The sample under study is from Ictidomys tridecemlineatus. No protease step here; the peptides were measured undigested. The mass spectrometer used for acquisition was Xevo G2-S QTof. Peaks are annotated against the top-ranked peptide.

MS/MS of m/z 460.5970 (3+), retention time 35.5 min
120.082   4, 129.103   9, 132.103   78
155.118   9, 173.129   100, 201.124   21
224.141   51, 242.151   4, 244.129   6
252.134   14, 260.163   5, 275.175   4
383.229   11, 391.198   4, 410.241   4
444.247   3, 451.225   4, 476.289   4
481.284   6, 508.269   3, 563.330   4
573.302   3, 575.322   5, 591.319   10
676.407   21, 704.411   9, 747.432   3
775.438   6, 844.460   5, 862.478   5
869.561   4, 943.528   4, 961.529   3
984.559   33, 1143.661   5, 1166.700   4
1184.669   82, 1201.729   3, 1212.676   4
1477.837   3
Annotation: 132.10 [y1 +L], 201.12 [b2 +SL], 444.25 [b4 +DK], 591.32 [b5 +F], 704.41 [b6 +L], 775.44 [b7 +A], 862.48 [b8 +S], 961.53 [b9 +V], 481.28 [b9^2+], 575.32 [b11^2+ +ST], 573.30 [b5-H2O], 844.46 [b8-H2O], 943.53 [b9-H2O], 173.13 [a2], 676.41 [a6], 244.13 [int DK], 391.20 [int DKF], 120.08 [imm. F]
Sequences that fit:
  SLDKFLASVSTVL - 99%
Modified residues: none
Formula: C63H106N14O20
Calculated monoisotopic mass: 1378.7708 Da
Precursor error: -1.2 ppm
Intensity explained: 52%
Bonds covered: 9 of 12
Order not fixed by the main ion series: S1-L2, D3-K4, S10-T11